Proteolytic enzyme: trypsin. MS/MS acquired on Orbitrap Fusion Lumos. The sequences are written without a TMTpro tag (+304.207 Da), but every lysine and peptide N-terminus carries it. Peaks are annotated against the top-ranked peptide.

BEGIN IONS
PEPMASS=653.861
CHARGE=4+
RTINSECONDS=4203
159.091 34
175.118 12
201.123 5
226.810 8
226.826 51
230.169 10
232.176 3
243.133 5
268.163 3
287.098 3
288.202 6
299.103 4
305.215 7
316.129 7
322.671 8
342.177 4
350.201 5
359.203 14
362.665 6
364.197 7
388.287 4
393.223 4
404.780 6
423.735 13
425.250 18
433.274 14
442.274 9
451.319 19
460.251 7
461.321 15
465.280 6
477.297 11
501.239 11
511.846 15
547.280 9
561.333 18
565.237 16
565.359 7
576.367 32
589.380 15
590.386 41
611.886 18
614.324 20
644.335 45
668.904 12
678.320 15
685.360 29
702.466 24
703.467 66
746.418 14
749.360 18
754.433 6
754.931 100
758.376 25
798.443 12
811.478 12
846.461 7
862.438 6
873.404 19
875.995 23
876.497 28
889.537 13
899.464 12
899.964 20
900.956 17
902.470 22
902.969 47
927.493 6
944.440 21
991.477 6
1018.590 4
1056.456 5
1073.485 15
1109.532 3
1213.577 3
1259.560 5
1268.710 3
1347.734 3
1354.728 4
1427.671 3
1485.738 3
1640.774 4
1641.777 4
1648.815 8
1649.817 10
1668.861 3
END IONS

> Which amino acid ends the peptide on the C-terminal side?
Arginine, R.

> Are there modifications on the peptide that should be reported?
Yes, the following: oxidation on M17.

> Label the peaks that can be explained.
175.118 [y1+], 287.098 [NGD internal], 305.215 [tag ion], 404.780 [b2++], 461.321 [b3++], 501.239 [y4-CH4SO+], 511.846 [b4++], 565.237 [y4+], 576.367 [b5++], 611.886 [b6++], 614.324 [y5-CH4SO+], 668.904 [b7++], 678.320 [y5+], 685.360 [y6-CH4SO+], 746.418 [b9-NH3++], 749.360 [y6+], 754.931 [b9++], 798.443 [y7-CH4SO+], 811.478 [b10++], 862.438 [y7+], 875.995 [b11++], 876.497 [b11++ isotope], 927.493 [y8-CH4SO+], 991.477 [y8+]

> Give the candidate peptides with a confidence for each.
KALTEANGDIELAIENM[+15.9949]R
Posterior probability: 0.99
Probable co-eluting peptide: TALLWEADNPSTPSR/3 at m/z 654.68, with 359.203 [y3+], 460.251 [y4+], 477.297 [b2+], 547.280 [y5+], 590.386 [b3+], 644.335 [y6+], 703.467 [b4+], 758.376 [y7+], 873.404 [y8+], 944.440 [y9+], 1018.590 [b6+], 1073.485 [y10+], 1259.560 [y11+], 1485.738 [y13+]